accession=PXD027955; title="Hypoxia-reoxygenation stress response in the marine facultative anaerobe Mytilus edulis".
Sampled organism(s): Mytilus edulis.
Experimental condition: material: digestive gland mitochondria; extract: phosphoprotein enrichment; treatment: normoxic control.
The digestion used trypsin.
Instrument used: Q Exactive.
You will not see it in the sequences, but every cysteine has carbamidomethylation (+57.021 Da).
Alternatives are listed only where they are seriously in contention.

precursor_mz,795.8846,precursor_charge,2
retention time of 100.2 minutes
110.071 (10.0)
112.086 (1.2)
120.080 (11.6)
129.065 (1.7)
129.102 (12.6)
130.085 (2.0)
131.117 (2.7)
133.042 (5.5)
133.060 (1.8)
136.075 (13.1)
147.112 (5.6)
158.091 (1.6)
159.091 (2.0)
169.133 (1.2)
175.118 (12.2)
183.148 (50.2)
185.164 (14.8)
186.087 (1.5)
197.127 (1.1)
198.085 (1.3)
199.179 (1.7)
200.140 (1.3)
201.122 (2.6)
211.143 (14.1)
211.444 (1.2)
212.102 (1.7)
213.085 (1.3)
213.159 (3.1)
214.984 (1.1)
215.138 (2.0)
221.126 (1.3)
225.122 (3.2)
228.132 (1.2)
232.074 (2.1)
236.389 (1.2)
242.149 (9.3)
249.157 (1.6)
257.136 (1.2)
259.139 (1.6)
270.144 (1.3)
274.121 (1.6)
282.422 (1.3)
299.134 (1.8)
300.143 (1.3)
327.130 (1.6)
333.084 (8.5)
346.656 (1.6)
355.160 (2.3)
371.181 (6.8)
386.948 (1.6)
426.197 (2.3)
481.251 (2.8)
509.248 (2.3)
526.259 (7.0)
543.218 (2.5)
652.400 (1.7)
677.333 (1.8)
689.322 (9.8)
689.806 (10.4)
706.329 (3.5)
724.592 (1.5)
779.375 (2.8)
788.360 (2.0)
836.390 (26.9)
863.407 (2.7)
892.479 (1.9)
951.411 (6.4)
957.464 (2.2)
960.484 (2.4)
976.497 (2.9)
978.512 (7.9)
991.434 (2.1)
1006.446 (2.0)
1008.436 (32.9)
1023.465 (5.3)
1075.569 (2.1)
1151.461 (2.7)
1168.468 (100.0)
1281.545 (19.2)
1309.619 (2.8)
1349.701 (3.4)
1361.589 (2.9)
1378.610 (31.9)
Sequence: VIPICGDFYSYTR [99%]
Mods: only the fixed ones; Calculated mass: 1589.7548 Da; Intensity explained: 71%; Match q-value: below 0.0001; From protein: aldehyde dehydrogenase (NAD(+)) (MEDL_37064, A0A8S3T4E0); Protein positions: 163-175; Protein's organism: Mytilus edulis; Measured neutral mass: 1589.755 Da; Residues whose order the peaks leave open: V1-I2, S10-T12
Peaks accounted for: 112.086 (imm R-17); 120.080 (imm F); 133.042 (imm C(cam)); 136.075 (imm Y); 158.091 (y(1)-17); 175.118 (y(1)); 183.148 (internal-IP-28); 185.164 (a(2)); 211.143 (internal-IP); 213.159 (b(2)); 259.139 (y(2)-17); 274.121 (internal-IC); 333.084 (internal-CGD); 526.259 (y(4)); 543.218 (internal-PICGD); 689.322 (y(5)); 689.806 (y(11)^2+); 836.390 (y(6)); 951.411 (y(7)); 1008.436 (y(8)); 1168.468 (y(9)); 1281.545 (y(10)); 1361.589 (y(11)-17); 1378.610 (y(11))